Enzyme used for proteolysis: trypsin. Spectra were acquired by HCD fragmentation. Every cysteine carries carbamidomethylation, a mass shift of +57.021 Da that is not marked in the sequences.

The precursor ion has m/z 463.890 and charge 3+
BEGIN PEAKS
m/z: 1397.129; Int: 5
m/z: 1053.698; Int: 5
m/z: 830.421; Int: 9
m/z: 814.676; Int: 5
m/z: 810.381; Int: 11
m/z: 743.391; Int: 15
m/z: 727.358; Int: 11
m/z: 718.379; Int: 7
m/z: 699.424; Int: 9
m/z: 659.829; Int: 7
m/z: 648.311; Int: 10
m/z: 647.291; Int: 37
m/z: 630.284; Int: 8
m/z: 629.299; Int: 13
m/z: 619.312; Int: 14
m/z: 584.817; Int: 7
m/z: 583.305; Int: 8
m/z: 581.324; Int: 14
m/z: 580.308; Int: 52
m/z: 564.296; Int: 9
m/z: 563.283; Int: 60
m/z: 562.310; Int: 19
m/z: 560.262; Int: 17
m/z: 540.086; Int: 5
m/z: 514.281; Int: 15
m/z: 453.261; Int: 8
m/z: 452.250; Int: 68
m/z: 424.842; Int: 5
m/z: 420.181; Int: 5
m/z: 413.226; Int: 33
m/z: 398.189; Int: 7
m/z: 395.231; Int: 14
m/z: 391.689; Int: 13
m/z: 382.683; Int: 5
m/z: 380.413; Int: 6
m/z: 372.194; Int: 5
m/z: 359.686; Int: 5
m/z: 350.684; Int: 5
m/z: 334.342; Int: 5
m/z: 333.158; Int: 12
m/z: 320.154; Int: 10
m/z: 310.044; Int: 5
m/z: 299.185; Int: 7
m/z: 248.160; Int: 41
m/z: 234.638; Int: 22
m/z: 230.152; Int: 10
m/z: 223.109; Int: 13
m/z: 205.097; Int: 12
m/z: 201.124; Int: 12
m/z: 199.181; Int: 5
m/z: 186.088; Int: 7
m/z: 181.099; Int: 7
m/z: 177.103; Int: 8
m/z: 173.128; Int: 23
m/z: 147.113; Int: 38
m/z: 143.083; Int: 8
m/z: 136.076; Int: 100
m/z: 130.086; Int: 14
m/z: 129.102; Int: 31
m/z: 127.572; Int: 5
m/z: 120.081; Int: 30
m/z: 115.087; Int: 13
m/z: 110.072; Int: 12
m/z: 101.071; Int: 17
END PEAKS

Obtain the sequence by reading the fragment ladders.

With a charge of 3+, the precursor at m/z 463.890 amounts to 1388.648 Da as a neutral molecule.

y series, reading in from the C-terminus, initial value water plus a proton (19.018):
y1 147.113: +128.095 = K
y2 248.160: +101.047 = T
y3 395.231: +147.071 = F
y4 452.250: +57.019 = G
y5 580.308: +128.058 = Q
y7 830.421: +250.113 = a gap consistent with S + Y
The last y ion falls 559.23 short of MH+, which corresponds to a stretch that the mass alone does not identify

We read the b series from the N-terminus, starting from a proton (1.007):
b2 143.083: +142.076 = possibly A + A
b3 299.185: +156.102 = R
b4 413.226: +114.041 = N
b5 560.262: +147.036 = M(+15.99)
b6 647.291: +87.029 = S

From b 647.291, y 580.308 and the neutral mass: 163.06 = Y

That gives [142.076]RNM(+15.99)SYQGFTK; these steps do not settle the rest.

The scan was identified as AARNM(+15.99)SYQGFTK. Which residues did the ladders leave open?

AA accounts for the 142.076 gap (calc. 142.074).
Peptide mass: 1388.651 Da (calculated).

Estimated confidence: 99%
Peak assignments: 147.113 = y1 | 248.160 = y2 | 395.231 = y3 | 452.250 = y4 | 580.308 = y5 | 372.194 = y6 2+ | 830.421 = y7 | 143.083 = b2 | 299.185 = b3 | 413.226 = b4 | 560.262 = b5 | 647.291 = b6 | 129.102 = y1-H2O | 130.086 = y1-NH3 | 230.152 = y2-H2O | 563.283 = y5-NH3 | 115.087 = a2 | 177.103 = int. GF-CO | 186.088 = int. QG | 205.097 = int. GF | 333.158 = int. QGF | 101.071 = immonium Q | 120.081 = immonium F | 136.076 = immonium Y